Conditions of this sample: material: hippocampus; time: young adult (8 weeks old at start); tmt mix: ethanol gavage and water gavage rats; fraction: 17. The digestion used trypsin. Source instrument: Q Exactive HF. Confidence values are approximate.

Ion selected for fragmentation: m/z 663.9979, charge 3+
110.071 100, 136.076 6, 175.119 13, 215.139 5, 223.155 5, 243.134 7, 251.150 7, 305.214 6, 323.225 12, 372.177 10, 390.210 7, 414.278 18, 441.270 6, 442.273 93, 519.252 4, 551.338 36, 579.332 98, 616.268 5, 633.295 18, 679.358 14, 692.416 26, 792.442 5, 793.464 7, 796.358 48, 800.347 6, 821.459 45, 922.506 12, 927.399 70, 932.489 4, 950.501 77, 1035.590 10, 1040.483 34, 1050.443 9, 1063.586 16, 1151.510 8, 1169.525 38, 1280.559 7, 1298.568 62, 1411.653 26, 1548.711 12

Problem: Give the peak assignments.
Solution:
| m/z | ion |
|---|---|
| 175.119 | y1 |
| 390.210 | y3 |
| 519.252 | y4 |
| 633.295 | y5 |
| 796.358 | y6 |
| 927.399 | y7 |
| 1040.483 | y8 |
| 1169.525 | y9 |
| 1298.568 | y10 |
| 1411.653 | y11 |
| 1548.711 | y12 |
| 442.273 | b1 |
| 579.332 | b2 |
| 692.416 | b3 |
| 821.459 | b4 |
| 950.501 | b5 |
| 1063.586 | b6 |
| 616.268 | y5-NH3 |
| 1151.510 | y9-H2O |
| 1280.559 | y10-H2O |
| 932.489 | b5-H2O |
| 414.278 | a1 |
| 551.338 | a2 |
| 793.464 | a4 |
| 922.506 | a5 |
| 1035.590 | a6 |
| 215.139 | internal-LE-CO |
| 223.155 | internal-HL-CO |
| 243.134 | internal-LE |
| 251.150 | internal-HL |
| 372.177 | internal-LEE |
| 110.071 | imm. H |
| 136.076 | imm. Y |
| 305.214 | whole tag |

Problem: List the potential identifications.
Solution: {"[TMTpro]-HHLEEIMYNENTR": "99%"}

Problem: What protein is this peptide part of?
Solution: GATOR complex protein NPRL3 (Nprl3, A0A8I6AV56), residues 537 to 549.

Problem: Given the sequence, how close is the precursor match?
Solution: Calculated m/z: 663.9972; error: +1.0 ppm.

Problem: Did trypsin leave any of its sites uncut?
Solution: It has none.

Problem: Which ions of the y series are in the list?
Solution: y1, y3, y4, y5, y6, y7, y8, y9, y10, y11 and y12.